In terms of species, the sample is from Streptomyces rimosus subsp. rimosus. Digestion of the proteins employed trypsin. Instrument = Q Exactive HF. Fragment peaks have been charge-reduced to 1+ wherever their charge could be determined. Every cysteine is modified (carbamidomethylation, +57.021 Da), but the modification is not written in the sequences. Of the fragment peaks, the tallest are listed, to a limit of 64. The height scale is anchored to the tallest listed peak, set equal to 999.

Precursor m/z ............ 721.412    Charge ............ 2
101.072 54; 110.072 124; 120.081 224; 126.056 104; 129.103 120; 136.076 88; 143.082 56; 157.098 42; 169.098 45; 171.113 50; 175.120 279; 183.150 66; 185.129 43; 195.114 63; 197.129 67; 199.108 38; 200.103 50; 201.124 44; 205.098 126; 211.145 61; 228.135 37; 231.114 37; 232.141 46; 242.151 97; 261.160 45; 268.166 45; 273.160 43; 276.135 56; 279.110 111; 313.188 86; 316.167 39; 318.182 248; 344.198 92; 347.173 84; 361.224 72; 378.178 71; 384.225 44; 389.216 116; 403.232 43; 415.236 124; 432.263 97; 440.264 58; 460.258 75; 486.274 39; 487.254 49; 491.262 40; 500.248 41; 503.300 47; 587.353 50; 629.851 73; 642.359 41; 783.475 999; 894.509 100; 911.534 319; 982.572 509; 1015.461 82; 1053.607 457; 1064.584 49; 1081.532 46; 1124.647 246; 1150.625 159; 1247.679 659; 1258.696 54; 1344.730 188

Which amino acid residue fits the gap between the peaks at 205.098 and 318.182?
A residue mass of 113.084, that of leucine or isoleucine (L/I), matches the observed gap of 113.084.

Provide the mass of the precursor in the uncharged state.
Computed: 1440.809 Da. Method: (m/z − 1.00728) × 2.

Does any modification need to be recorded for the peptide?
Negative.

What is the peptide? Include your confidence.
FGLAAAQPVALLDR 99%

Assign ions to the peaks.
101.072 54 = immonium Q; 110.072 124 = unknown; 120.081 224 = immonium F; 126.056 104 = unknown; 129.103 120 = unknown; 136.076 88 = unknown; 143.082 56 = AA internal; 157.098 42 = unknown; 169.098 45 = unknown; 171.113 50 = GL internal; 175.120 279 = y1+; 183.150 66 = unknown; 185.129 43 = LA internal; 195.114 63 = unknown; 197.129 67 = PV internal; 199.108 38 = unknown; 200.103 50 = AQ internal; 201.124 44 = unknown; 205.098 126 = b2+; 211.145 61 = unknown; 228.135 37 = unknown; 231.114 37 = unknown; 232.141 46 = unknown; 242.151 97 = GLA internal; 261.160 45 = unknown; 268.166 45 = PVA internal; 273.160 43 = unknown; 276.135 56 = unknown; 279.110 111 = unknown; 313.188 86 = GLAA internal; 316.167 39 = unknown; 318.182 248 = b3+; 344.198 92 = unknown; 347.173 84 = unknown; 361.224 72 = a4+; 378.178 71 = unknown; 384.225 44 = unknown; 389.216 116 = b4+; 403.232 43 = y3+; 415.236 124 = unknown; 432.263 97 = a5+; 440.264 58 = unknown; 460.258 75 = b5+; 486.274 39 = unknown; 487.254 49 = unknown; 491.262 40 = unknown; 500.248 41 = unknown; 503.300 47 = unknown; 587.353 50 = y5+; 629.851 73 = unknown; 642.359 41 = unknown; 783.475 999 = y7+; 894.509 100 = y8-NH3+; 911.534 319 = y8+; 982.572 509 = y9+; 1015.461 82 = unknown; 1053.607 457 = y10+; 1064.584 49 = unknown; 1081.532 46 = unknown; 1124.647 246 = y11+; 1150.625 159 = unknown; 1247.679 659 = unknown; 1258.696 54 = unknown; 1344.730 188 = unknown